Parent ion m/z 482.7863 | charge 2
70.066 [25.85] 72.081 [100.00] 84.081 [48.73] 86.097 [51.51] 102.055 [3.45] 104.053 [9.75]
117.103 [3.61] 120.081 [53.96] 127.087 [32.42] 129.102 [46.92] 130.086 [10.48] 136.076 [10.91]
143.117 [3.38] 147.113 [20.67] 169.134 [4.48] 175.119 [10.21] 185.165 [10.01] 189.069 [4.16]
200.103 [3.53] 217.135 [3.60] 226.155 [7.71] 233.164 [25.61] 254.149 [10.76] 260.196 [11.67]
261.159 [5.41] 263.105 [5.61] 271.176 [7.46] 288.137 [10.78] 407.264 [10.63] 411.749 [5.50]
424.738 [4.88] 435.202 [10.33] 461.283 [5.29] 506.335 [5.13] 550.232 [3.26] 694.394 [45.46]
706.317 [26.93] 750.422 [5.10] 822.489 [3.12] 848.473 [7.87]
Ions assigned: y1 at 147.113; y2 at 260.196; y3 at 407.264; y4 at 506.335; y6 at 694.394; y7 at 822.489; y7^2 at 411.749; b2 at 271.176; y1-H2O at 129.102; y1-NH3 at 130.086; b2-NH3 at 254.149; int(GM) at 189.069; int(FL-CO) at 233.164; int(FL) at 261.159; int(GMV) at 288.137; int(GMVF) at 435.202; V immonium at 72.081; K-NH3 immonium at 84.081; L/I immonium at 86.097; M immonium at 104.053; F immonium at 120.081
Peptide matches:
1) [Carbamyl]-VKGMVFLK: 0.99
Modifications: carbamylation on the N-terminus; Molecular formula: C45H77N11O10S; Calculated monoisotopic mass: 963.5576 Da; Precursor mass error: +0.5 ppm; Intensity explained: 74%; Bonds covered: 6 of 7

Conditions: Source organism: Homo sapiens. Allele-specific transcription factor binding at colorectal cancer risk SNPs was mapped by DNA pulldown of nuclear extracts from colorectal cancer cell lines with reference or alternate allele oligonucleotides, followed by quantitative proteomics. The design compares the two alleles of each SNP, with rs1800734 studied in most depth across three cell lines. Enzymatic digestion was performed using trypsin. Fragment ions were generated by HCD.